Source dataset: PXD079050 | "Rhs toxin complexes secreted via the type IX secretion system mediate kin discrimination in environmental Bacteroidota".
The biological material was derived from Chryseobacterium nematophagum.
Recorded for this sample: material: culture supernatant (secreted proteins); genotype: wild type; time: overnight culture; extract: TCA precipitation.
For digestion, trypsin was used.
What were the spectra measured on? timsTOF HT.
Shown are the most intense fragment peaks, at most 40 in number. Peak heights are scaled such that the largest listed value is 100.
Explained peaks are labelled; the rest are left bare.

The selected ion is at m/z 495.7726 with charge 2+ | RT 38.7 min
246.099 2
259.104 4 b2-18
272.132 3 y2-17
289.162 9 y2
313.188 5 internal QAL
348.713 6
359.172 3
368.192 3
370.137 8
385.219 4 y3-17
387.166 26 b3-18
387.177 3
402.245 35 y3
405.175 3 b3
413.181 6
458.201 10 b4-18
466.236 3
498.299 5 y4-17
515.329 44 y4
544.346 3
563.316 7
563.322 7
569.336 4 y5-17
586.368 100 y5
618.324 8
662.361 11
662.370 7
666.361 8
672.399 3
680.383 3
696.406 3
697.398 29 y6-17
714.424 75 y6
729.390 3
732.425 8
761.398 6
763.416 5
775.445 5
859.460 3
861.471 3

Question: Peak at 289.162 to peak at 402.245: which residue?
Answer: A gap of 113.083 fits leucine or isoleucine (L/I), residue mass 113.084.

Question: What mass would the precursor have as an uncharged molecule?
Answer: 989.531 Da, where the mass equals 2 times (m/z − 1.00728).

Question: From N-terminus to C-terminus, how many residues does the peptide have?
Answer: Its length is 8 residues.

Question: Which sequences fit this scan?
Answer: EFQALLNR (99%)

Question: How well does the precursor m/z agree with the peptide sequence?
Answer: Expected m/z 495.7720; deviation +1.2 ppm.

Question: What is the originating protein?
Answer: MACPF domain-containing protein (D1632_02700, A0A3M7LDU7), residues 374 to 381 (other genes whose proteins hold it: 1).

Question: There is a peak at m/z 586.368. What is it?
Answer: The annotation at m/z 586.368 is y5, which stands for the last 5 residues (ALLNR), charge 1+.